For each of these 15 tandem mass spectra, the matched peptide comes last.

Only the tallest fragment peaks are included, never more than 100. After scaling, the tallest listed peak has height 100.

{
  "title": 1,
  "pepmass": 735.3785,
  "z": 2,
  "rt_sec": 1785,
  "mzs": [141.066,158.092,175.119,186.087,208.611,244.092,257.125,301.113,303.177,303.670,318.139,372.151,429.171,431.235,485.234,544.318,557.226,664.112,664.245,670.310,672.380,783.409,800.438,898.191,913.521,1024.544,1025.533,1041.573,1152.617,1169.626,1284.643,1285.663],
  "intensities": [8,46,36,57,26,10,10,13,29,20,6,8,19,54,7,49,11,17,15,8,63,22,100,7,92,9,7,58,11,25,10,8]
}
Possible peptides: {"NADQQLQQLQQR": 0.99}
PTMs: none
Molecular formula: C59H100N22O22
Explained intensity: 87%
Backbone bonds with an ion: 10 of 11
Neutral mass: 1468.742 Da
Ions assigned: a2 at 158.092, y1 at 175.119, b2 at 186.087, internal-DQ at 244.092, internal-QQ at 257.125, b3 at 301.113, y2 at 303.177, internal-DQQ at 372.151, b4 at 429.171, y3 at 431.235, internal-DQQL at 485.234, y4 at 544.318, b5 at 557.226, b6 at 670.310, y5 at 672.380, y6-NH3 at 783.409, y6 at 800.438, y7 at 913.521, y8-NH3 at 1024.544, y8 at 1041.573, y9-NH3 at 1152.617, y9 at 1169.626, y10 at 1284.643

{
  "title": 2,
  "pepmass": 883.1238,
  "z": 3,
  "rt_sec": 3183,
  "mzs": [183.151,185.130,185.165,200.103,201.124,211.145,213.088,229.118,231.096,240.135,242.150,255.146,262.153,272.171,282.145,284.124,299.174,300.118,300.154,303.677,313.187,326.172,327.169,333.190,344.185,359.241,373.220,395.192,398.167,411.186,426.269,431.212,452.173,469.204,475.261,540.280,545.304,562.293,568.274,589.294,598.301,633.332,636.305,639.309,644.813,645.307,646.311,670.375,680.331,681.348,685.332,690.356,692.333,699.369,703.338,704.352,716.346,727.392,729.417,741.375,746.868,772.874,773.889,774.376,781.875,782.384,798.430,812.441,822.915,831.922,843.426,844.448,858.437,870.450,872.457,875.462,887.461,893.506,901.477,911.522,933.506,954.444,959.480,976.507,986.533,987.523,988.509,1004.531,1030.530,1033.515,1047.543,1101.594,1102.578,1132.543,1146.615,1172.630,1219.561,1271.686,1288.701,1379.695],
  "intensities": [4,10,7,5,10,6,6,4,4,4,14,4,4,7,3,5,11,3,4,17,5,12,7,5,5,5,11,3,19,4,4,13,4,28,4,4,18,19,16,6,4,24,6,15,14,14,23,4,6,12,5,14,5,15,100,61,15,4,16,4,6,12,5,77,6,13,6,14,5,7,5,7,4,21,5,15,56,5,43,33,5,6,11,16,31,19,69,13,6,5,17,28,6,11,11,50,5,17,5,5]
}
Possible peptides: {"ETISPAMLKEEFDAVVIAGGSETPR": 0.90}
PTMs: none
Molecular formula: C115H187N29O40S
Explained intensity: 30%
Backbone bonds with an ion: 13 of 24
Neutral mass: 2646.350 Da
Ions assigned: b2-H2O at 213.088, b2 at 231.096, internal-IAG at 242.150, y2-NH3 at 255.146, y2 at 272.171, internal-IAGG at 299.174, b3-H2O at 326.172, b3 at 344.185, y3 at 373.220, b4 at 431.212, y5 at 589.294, y6 at 646.311, b12-NH3++ at 680.331, y7-H2O at 685.332, y7 at 703.338, b14-H2O++ at 772.874, y8 at 774.376, b14++ at 781.875, b8 at 843.426, y9 at 887.461, y10 at 986.533

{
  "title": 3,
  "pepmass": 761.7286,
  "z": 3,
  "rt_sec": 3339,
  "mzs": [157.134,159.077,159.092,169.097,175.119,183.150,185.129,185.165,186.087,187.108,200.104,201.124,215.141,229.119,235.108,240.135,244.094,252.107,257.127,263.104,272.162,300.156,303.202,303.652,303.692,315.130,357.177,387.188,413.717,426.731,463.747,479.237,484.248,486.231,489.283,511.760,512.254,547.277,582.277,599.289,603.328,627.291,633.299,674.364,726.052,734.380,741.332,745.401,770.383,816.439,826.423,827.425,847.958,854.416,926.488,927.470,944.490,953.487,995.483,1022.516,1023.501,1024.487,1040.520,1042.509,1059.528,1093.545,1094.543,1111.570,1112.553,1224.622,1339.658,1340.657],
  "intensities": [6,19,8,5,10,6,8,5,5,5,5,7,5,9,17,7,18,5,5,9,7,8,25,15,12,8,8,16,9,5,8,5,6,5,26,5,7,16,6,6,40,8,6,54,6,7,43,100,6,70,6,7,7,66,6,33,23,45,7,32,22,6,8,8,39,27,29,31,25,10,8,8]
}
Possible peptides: {"DFINHNIVSALDQAAANWGVK": 0.99}
PTMs: none
Molecular formula: C102H155N29O31
Explained intensity: 80%
Backbone bonds with an ion: 14 of 20
Neutral mass: 2282.164 Da
Ions assigned: internal-AL-CO at 157.134, internal-SA at 159.077, Imm-W at 159.092, internal-VS-H2O at 169.097, internal-AL at 185.129, internal-AN at 186.087, internal-VS at 187.108, internal-QA at 200.104, internal-LD-CO at 201.124, internal-LD at 229.119, a2 at 235.108, internal-DQ at 244.094, internal-NH at 252.107, internal-AAN at 257.127, b2 at 263.104, internal-SAL at 272.162, internal-ALD at 300.156, y3 at 303.202, internal-DQA at 315.130, internal-LDQ at 357.177, internal-SALD at 387.188, internal-INHN at 479.237, y4 at 489.283, b9-H2O++ at 511.760, b9-NH3++ at 512.254, b10-H2O++ at 547.277, y5 at 603.328, b5 at 627.291, y6 at 674.364, b6 at 741.332, y7 at 745.401, y8 at 816.439, a7 at 826.423, b7 at 854.416, y9-NH3 at 927.470, y9 at 944.490, b8 at 953.487, b9-H2O at 1022.516, b9-NH3 at 1023.501, b9 at 1040.520, y10 at 1059.528, b10-H2O at 1093.545, b10-H2O isotope at 1094.543, b12 at 1339.658, b12 isotope at 1340.657

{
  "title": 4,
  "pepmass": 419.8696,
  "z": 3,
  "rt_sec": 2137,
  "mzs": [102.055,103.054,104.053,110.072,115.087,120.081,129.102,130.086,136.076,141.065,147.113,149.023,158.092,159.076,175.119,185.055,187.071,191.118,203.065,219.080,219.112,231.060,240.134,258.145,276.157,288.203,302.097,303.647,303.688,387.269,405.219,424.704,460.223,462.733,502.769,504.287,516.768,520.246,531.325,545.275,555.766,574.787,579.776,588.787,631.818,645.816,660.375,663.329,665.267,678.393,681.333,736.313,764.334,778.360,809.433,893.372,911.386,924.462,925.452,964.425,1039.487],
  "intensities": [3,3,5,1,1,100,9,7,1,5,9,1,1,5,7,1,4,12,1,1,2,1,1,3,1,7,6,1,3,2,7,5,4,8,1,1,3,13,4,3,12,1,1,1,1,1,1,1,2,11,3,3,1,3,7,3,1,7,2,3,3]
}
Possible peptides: {"FADDMFRVEK": 0.99}
PTMs: none
Molecular formula: C56H84N14O17S
Explained intensity: 75%
Backbone bonds with an ion: 8 of 9
Neutral mass: 1256.587 Da
Ions assigned: Imm-E at 102.055, Imm-M at 104.053, Imm-F at 120.081, y1-H2O at 129.102, y1-NH3 at 130.086, y1 at 147.113, internal-AD-CO at 159.076, internal-AD at 187.071, a2 at 191.118, internal-DD-CO at 203.065, b2 at 219.112, internal-DD at 231.060, y2-H2O at 258.145, y2 at 276.157, internal-ADD at 302.097, y6++ at 405.219, y7++ at 462.733, y8++ at 520.246, y4 at 531.325, y9++ at 555.766, y5 at 678.393, y6 at 809.433, y7 at 924.462, b8-H2O at 964.425, y8 at 1039.487

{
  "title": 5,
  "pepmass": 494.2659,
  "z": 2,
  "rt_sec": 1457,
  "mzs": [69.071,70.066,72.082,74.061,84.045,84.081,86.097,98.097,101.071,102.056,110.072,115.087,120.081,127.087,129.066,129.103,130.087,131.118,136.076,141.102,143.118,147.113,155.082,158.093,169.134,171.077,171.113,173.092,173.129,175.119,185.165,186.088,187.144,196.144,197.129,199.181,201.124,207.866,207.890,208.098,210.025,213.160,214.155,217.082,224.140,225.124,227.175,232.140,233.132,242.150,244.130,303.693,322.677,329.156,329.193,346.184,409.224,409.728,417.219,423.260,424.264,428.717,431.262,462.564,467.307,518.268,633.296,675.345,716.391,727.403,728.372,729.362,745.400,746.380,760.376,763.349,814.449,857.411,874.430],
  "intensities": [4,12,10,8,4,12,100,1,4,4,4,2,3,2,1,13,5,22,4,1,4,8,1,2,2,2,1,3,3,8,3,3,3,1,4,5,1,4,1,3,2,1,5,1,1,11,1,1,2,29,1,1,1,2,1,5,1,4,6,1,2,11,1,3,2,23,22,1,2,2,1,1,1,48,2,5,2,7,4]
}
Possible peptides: {"IQIDTAGNR": 0.99}
PTMs: none
Molecular formula: C40H70N14O15
Explained intensity: 62%
Backbone bonds with an ion: 7 of 8
Neutral mass: 986.517 Da
Ions assigned: Imm-T at 74.061, Imm-Q-NH3 at 84.045, Imm-L/I at 86.097, Imm-Q at 101.071, internal-AG at 129.066, internal-TA-H2O at 155.082, y1-NH3 at 158.093, internal-TA at 173.092, y1 at 175.119, a2 at 214.155, internal-DT at 217.082, b2-H2O at 224.140, b2-NH3 at 225.124, b2 at 242.150, y3-NH3 at 329.156, y3 at 346.184, y4 at 417.219, y8-H2O++ at 428.717, y5 at 518.268, y6 at 633.296, y7-H2O at 728.372, y7 at 746.380, y8-NH3 at 857.411, y8 at 874.430

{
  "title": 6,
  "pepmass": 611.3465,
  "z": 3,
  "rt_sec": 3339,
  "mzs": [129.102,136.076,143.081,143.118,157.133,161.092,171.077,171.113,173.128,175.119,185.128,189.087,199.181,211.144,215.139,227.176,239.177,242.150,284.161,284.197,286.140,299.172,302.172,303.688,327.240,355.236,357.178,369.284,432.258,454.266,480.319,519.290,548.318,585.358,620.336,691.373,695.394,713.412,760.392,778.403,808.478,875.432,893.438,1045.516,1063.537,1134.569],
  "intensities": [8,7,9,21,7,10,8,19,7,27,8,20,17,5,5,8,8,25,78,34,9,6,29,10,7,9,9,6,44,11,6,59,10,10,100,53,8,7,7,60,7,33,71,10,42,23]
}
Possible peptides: {"STLLGLLAGLDSATSGTVR": 0.99}
PTMs: none
Molecular formula: C78H138N22O28
Explained intensity: 89%
Backbone bonds with an ion: 12 of 18
Neutral mass: 1831.018 Da
Ions assigned: internal-LG-CO at 143.118, internal-LA-CO at 157.133, a2 at 161.092, b2-H2O at 171.077, internal-LG at 171.113, y1 at 175.119, internal-LA at 185.128, b2 at 189.087, internal-LL-CO at 199.181, internal-TL at 215.139, internal-LL at 227.176, internal-LAG at 242.150, b3-H2O at 284.161, internal-LLG at 284.197, internal-GLD at 286.140, b3 at 302.172, internal-GLLA at 355.236, internal-AGLD at 357.178, y4 at 432.258, b5-H2O at 454.266, y5 at 519.290, b6 at 585.358, y6 at 620.336, y7 at 691.373, y8-H2O at 760.392, y8 at 778.403, b9-H2O at 808.478, y9-H2O at 875.432, y9 at 893.438, y11-H2O at 1045.516, y11 at 1063.537, y12 at 1134.569

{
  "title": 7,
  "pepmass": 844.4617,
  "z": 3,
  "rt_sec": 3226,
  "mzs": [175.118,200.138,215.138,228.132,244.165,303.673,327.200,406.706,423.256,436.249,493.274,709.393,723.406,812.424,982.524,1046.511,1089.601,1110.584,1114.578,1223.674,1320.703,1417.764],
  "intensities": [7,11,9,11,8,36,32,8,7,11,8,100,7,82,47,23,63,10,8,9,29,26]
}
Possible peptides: {"QVVIVDQAFNPPLQGIPYTYIR": 0.90}
PTMs: none
Molecular formula: C119H183N29O32
Explained intensity: 67%
Backbone bonds with an ion: 8 of 21
Neutral mass: 2530.363 Da
Ions assigned: y1 at 175.118, a2 at 200.138, b2 at 228.132, b3 at 327.200, b4-NH3 at 423.256, internal-PPLQ at 436.249, internal-PPLQG at 493.274, y12++ at 709.393, y6 at 812.424, y8 at 982.524, y9 at 1110.584, b10 at 1114.578, y10 at 1223.674, y12 at 1417.764

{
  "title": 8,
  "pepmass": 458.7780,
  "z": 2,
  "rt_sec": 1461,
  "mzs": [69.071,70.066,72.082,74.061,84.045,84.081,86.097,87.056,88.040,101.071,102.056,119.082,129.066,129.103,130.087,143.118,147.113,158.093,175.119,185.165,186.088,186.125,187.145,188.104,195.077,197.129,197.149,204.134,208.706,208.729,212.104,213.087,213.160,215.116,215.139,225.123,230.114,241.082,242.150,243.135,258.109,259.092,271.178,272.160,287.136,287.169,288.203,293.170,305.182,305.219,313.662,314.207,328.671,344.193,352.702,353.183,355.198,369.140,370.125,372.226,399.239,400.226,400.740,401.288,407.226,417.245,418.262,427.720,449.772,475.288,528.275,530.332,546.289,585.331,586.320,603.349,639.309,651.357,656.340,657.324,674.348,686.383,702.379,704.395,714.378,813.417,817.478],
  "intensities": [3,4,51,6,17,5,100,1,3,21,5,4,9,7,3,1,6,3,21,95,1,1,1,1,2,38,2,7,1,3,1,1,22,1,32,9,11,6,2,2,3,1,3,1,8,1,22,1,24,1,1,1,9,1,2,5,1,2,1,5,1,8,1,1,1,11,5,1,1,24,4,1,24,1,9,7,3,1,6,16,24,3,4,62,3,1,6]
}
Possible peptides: {"VITQGITGK": 0.99}
PTMs: none
Molecular formula: C40H73N11O13
Explained intensity: 70%
Backbone bonds with an ion: 8 of 8
Neutral mass: 915.541 Da
Ions assigned: Imm-V at 72.082, Imm-T at 74.061, Imm-Q-NH3 at 84.045, Imm-K-NH3 at 84.081, Imm-L/I at 86.097, Imm-Q at 101.071, y1-H2O at 129.103, y1-NH3 at 130.087, y1 at 147.113, internal-QG-CO at 158.093, a2 at 185.165, internal-QG at 186.088, y2-H2O at 186.125, internal-IT-CO at 187.145, internal-IT-H2O at 197.129, y2 at 204.134, internal-TQ-H2O at 212.104, b2 at 213.160, internal-IT at 215.139, internal-TQ at 230.114, internal-GIT at 272.160, internal-TQG at 287.136, y3-H2O at 287.169, y6-H2O++ at 293.170, y3 at 305.182, b3 at 314.207, y7++ at 352.702, y4 at 418.262, p-H2O++ at 449.772, y5 at 475.288, y6-H2O at 585.331, y6-NH3 at 586.320, y6 at 603.349, y7-H2O at 686.383, y7 at 704.395, y8 at 817.478

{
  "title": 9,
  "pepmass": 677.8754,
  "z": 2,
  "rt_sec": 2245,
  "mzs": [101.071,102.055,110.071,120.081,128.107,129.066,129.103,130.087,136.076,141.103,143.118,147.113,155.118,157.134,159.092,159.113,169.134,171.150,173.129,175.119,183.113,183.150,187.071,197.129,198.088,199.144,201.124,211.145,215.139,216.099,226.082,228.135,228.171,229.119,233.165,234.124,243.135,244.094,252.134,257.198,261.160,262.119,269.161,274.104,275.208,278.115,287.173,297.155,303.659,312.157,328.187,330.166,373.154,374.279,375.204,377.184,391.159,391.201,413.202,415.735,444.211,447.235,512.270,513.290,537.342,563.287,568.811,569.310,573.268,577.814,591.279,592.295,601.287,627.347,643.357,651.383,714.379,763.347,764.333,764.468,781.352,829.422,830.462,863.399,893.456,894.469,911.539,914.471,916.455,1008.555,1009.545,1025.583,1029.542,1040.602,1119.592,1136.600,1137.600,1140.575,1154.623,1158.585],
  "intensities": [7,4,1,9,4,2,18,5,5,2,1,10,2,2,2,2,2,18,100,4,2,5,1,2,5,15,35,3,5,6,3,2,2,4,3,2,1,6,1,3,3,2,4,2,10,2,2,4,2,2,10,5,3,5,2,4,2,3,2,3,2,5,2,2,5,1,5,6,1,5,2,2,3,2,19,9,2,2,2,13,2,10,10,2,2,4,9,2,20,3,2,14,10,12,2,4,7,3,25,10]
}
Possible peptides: {"TVENFLNYVKK": 0.99}
PTMs: none
Molecular formula: C63H99N15O18
Explained intensity: 61%
Backbone bonds with an ion: 10 of 10
Neutral mass: 1353.736 Da
Ions assigned: Imm-E at 102.055, Imm-F at 120.081, y1-H2O at 129.103, y1-NH3 at 130.087, Imm-Y at 136.076, y1 at 147.113, a2 at 173.129, b2-H2O at 183.113, b2 at 201.124, internal-EN-CO at 216.099, internal-EN-H2O at 226.082, internal-LN at 228.135, internal-VK at 228.171, internal-VE at 229.119, internal-FL-CO at 233.165, internal-NF-CO at 234.124, internal-EN at 244.094, y2-H2O at 257.198, internal-FL at 261.160, internal-NF at 262.119, y2 at 275.208, internal-NY at 278.115, b3-H2O at 312.157, b3 at 330.166, internal-ENF-H2O at 373.154, y3 at 374.279, internal-NFL at 375.204, internal-NYV at 377.184, internal-ENF at 391.159, internal-LNY at 391.201, b4 at 444.211, y8++ at 513.290, y4 at 537.342, a5 at 563.287, y9-H2O++ at 568.811, y9-H2O++ isotope at 569.310, b5-H2O at 573.268, y9++ at 577.814, b5 at 591.279, y10++ at 627.347, y5 at 651.383, y6 at 764.468, y7 at 911.539, y8-NH3 at 1008.555, y8 at 1025.583, y9-H2O at 1136.600, y9-NH3 at 1137.600, y9 at 1154.623
Further peaks fit a co-eluting peptide: VVELSGEPVGGWK, charge 2, m/z 678.87; its peaks: b2 at 199.144, b3 at 328.187, y4 at 447.235, y6 at 643.357, y8 at 829.422, y9 at 916.455, y10 at 1029.542, y11 at 1158.585

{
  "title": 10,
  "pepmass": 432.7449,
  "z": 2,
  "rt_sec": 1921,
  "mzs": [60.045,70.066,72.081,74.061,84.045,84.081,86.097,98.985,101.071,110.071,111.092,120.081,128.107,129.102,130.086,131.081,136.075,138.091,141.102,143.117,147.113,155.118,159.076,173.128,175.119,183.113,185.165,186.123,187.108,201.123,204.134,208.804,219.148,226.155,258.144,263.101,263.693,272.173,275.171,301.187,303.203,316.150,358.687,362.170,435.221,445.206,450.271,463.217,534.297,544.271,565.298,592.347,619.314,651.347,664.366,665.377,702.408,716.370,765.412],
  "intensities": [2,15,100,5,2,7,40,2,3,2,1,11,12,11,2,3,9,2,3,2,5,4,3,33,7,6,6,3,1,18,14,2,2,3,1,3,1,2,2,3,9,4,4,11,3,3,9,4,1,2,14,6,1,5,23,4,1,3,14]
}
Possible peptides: {"VTVDFVGK": 0.99}
PTMs: none
Molecular formula: C40H65N9O12
Explained intensity: 65%
Backbone bonds with an ion: 7 of 7
Neutral mass: 863.475 Da
Ions assigned: Imm-V at 72.081, Imm-T at 74.061, Imm-K-NH3 at 84.081, Imm-F at 120.081, y1-H2O at 129.102, y1-NH3 at 130.086, y1 at 147.113, a2 at 173.128, b2-H2O at 183.113, y2-H2O at 186.123, y2-NH3 at 187.108, b2 at 201.123, y2 at 204.134, internal-DF at 263.101, y3 at 303.203, internal-TVD at 316.150, internal-VDF at 362.170, y4 at 450.271, internal-TVDF at 463.217, b5-H2O at 544.271, y5 at 565.298, y6 at 664.366, y7 at 765.412

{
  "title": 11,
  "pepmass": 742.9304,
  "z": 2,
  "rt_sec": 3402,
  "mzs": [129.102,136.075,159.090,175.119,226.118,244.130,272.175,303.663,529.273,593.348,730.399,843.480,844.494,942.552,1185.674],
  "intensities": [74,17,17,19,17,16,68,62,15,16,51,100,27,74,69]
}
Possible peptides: {"WIDKVLELALER": 0.90}
PTMs: none
Molecular formula: C69H113N17O19
Explained intensity: 64%
Backbone bonds with an ion: 5 of 11
Neutral mass: 1483.846 Da
Ions assigned: Imm-W at 159.090, y1 at 175.119, a2 at 272.175, y10++ at 593.348, y6 at 730.399, y7 at 843.480, y8 at 942.552, y10 at 1185.674

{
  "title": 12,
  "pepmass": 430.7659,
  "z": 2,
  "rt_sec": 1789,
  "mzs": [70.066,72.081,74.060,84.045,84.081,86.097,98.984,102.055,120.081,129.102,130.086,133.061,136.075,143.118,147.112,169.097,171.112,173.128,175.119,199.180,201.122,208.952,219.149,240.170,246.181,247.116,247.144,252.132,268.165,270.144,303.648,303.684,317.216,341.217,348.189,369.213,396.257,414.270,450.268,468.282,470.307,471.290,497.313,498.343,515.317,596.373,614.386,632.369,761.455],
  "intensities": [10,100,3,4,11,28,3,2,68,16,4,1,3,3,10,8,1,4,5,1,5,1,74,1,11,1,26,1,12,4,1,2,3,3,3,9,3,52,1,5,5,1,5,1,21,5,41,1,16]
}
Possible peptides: {"VFVTPAVK": 0.99}
PTMs: none
Molecular formula: C42H69N9O10
Explained intensity: 87%
Backbone bonds with an ion: 7 of 7
Neutral mass: 859.517 Da
Ions assigned: Imm-P at 70.066, Imm-V at 72.081, Imm-T at 74.060, Imm-K-NH3 at 84.081, Imm-F at 120.081, y1-H2O at 129.102, y1-NH3 at 130.086, internal-AV-CO at 143.118, y1 at 147.112, internal-PA at 169.097, internal-AV at 171.112, internal-VT-CO at 173.128, internal-VT at 201.122, a2 at 219.149, y2 at 246.181, b2 at 247.144, internal-TPA-H2O at 252.132, internal-PAV at 268.165, internal-TPA at 270.144, y3 at 317.216, internal-FVT at 348.189, internal-VTPA at 369.213, y4-H2O at 396.257, y4 at 414.270, y5 at 515.317, y6-H2O at 596.373, y6 at 614.386, y7 at 761.455

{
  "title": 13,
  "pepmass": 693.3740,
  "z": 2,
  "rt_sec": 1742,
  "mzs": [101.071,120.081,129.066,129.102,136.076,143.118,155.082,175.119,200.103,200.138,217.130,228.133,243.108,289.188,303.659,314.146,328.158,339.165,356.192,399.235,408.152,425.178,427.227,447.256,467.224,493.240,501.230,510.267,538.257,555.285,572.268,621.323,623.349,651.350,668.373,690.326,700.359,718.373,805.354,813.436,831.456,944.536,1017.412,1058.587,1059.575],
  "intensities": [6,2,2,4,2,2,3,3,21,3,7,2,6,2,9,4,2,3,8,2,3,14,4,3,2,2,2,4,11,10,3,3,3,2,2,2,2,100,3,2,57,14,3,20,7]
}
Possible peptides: {"QQLGQLQAEKDK": 0.85, "anything else": 0.15}
PTMs: none
Molecular formula: C58H100N18O21
Explained intensity: 60%
Backbone bonds with an ion: 3 of 11
Neutral mass: 1384.733 Da
Ions assigned: a1 at 101.071, y1-H2O at 129.102, internal-QA at 200.103, a4 at 399.235, b4 at 427.227, b5-NH3 at 538.257, b5 at 555.285, b6-NH3 at 651.350, b6 at 668.373, y6-H2O at 700.359, y6 at 718.373, y7-H2O at 813.436, y7 at 831.456

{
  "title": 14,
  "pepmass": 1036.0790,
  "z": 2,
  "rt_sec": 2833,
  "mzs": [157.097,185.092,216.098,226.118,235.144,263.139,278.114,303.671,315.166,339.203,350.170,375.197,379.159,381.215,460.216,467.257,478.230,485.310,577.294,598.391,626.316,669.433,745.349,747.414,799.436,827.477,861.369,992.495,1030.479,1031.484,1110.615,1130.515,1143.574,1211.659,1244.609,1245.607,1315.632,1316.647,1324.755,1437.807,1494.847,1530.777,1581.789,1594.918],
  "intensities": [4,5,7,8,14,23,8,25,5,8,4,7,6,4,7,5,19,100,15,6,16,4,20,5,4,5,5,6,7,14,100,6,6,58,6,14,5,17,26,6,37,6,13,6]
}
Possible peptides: {"VYSQVGLLTPGEASALPQIK": 0.99}
PTMs: none
Molecular formula: C94H155N23O29
Explained intensity: 69%
Backbone bonds with an ion: 11 of 19
Neutral mass: 2070.143 Da
Ions assigned: internal-VG at 157.097, internal-SQ at 216.098, internal-PQ at 226.118, a2 at 235.144, b2 at 263.139, internal-SQV at 315.166, internal-LPQ at 339.203, b3 at 350.170, internal-YSQ at 379.159, b4-H2O at 460.216, b4 at 478.230, y4 at 485.310, b5 at 577.294, y5 at 598.391, y6 at 669.433, b7 at 747.414, y11 at 1110.615, y12 at 1211.659, y13 at 1324.755, y14 at 1437.807, y15 at 1494.847

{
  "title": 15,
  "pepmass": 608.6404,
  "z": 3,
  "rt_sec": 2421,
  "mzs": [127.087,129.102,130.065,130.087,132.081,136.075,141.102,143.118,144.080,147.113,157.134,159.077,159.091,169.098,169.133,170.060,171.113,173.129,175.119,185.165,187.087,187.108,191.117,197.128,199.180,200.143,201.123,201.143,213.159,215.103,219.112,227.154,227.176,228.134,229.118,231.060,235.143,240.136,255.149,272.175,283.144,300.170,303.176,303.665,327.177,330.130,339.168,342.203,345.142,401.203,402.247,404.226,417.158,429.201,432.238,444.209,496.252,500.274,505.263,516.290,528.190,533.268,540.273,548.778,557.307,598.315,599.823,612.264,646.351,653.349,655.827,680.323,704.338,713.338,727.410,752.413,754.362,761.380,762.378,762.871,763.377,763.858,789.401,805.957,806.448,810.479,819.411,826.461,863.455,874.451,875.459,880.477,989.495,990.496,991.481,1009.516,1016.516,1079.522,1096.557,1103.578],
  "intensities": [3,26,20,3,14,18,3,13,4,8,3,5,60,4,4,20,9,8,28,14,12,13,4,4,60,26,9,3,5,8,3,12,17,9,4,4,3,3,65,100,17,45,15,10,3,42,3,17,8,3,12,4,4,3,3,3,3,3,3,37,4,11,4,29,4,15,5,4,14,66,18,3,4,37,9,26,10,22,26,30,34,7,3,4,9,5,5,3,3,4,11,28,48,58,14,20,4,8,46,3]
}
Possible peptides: {"WLVDDVSEQVHNVQR": 0.99}
PTMs: none
Molecular formula: C79H122N24O26
Explained intensity: 54%
Backbone bonds with an ion: 14 of 14
Neutral mass: 1822.899 Da
Ions assigned: Imm-W at 159.091, internal-VS-H2O at 169.098, y1 at 175.119, internal-LV-CO at 185.165, internal-VS at 187.108, internal-LV at 213.159, internal-VD at 215.103, internal-QV at 228.134, internal-DD at 231.060, a2 at 272.175, b2 at 300.170, y2 at 303.176, y5++ at 327.177, internal-VDD at 330.130, internal-SEQ at 345.142, y3 at 402.247, internal-VSEQ at 444.209, b4-H2O at 496.252, y8++ at 505.263, y4 at 516.290, y9-NH3++ at 540.273, y9++ at 548.778, y10++ at 598.315, y5 at 653.349, y11++ at 655.827, y12-H2O++ at 704.338, y12++ at 713.338, y6 at 752.413, y13-NH3++ at 754.362, b13++ at 761.380, y13++ at 762.871, y13++ isotope at 763.377, y14++ at 819.411, y7-NH3 at 863.455, y7 at 880.477, y8 at 1009.516, y9-NH3 at 1079.522, y9 at 1096.557
Further peaks fit a co-eluting peptide: LIDIDIETAGR, charge 2, m/z 608.33; its peaks: b2 at 227.176, b3 at 342.203, y4 at 404.226, y5 at 533.268, y6 at 646.351, y9 at 989.495

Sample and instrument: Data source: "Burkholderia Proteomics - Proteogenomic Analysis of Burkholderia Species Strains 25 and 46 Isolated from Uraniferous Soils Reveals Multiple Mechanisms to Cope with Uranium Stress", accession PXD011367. Sampled organism(s): Burkholderia sp. H5.7(2011). The sample: strain: SRS-46; genome: SAMN08567954; material: cells; treatment: uranyl nitrate; dose: 1000 µM uranium; time: 1 day; medium: 4 M medium with 0.04% yeast extract. The digestion used trypsin. MS used: Q Exactive.